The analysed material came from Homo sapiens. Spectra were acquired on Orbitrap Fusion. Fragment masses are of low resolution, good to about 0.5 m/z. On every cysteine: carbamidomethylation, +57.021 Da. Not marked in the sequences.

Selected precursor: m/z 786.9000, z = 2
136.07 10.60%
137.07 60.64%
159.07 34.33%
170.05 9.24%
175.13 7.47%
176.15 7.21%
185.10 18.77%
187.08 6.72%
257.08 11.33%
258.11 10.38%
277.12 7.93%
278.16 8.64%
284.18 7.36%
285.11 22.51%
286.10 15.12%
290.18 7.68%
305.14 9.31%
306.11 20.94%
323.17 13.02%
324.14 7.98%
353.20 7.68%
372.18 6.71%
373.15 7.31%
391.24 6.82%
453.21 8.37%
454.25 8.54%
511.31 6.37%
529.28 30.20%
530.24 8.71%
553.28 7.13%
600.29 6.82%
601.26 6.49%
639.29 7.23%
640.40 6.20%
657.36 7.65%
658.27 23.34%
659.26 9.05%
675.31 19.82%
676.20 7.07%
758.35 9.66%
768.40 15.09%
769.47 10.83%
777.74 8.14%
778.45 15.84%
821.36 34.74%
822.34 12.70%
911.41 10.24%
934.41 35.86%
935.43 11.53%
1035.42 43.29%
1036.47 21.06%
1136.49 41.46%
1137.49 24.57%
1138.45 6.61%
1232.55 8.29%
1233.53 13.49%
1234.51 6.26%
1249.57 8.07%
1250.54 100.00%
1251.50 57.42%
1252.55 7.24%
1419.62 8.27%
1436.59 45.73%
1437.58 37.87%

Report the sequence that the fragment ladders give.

The uncharged mass of the precursor at m/z 786.9000 (2+) is 1571.785 Da.

y series, reading in from the C-terminus, initial value water plus a proton (19.018):
y? 185.10: +166.08 = an open gap
y? 529.28: +344.18 = an open gap
y? 658.27: +128.99 = E
y? 821.36: +163.09 = Y
y? 934.41: +113.05 = L/I
y? 1035.42: +101.01 = T
y? 1136.49: +101.07 = T
y? 1250.54: +114.05 = N
y? 1436.59: +186.05 = W
What remains between the final y ion and the whole peptide (MH+)? 136.20 = an open gap

b series, read from the N-terminus, beginning at a proton (1.007):
b? 323.17: +322.16 = an open gap
b? 639.29: +316.12 = possibly C(+57.02) + R

Reading, N- to C-terminus: [gap 136.20]WNTTLYE[gap 344.18][gap 166.08] (unresolved stretches are given as masses). Read L as L or I.

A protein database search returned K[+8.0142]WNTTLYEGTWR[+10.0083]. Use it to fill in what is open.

136.20 Da is K[+8.0142], whose residues add up to 136.109.
344.18 Da is GTW, whose residues add up to 344.148.
166.08 Da is R[+10.0083], whose residues add up to 166.109.
Whole peptide: calculated 1571.785 Da, measured 1571.785.

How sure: 99%
Explained peaks: 136.07 imm Y; 159.07 imm W; 185.10 y1; 305.14 b2-H2O; 306.11 b2-NH3; 323.17 b2; 353.20 y2-H2O; 454.25 y3-H2O; 511.31 y4-H2O; 529.28 y4; 530.24 y4 iso1; 639.29 b5; 658.27 y5; 659.26 y5 iso1; 777.74 parent-H2O++; 821.36 y6; 822.34 y6 iso1; 934.41 y7; 935.43 y7 iso1; 1035.42 y8; 1036.47 y8 iso1; 1136.49 y9; 1137.49 y9 iso1; 1232.55 y10-H2O; 1233.53 y10-NH3; 1234.51 y10-NH3 iso1; 1250.54 y10; 1251.50 y10 iso1; 1419.62 y11-NH3; 1436.59 y11; 1437.58 y11 iso1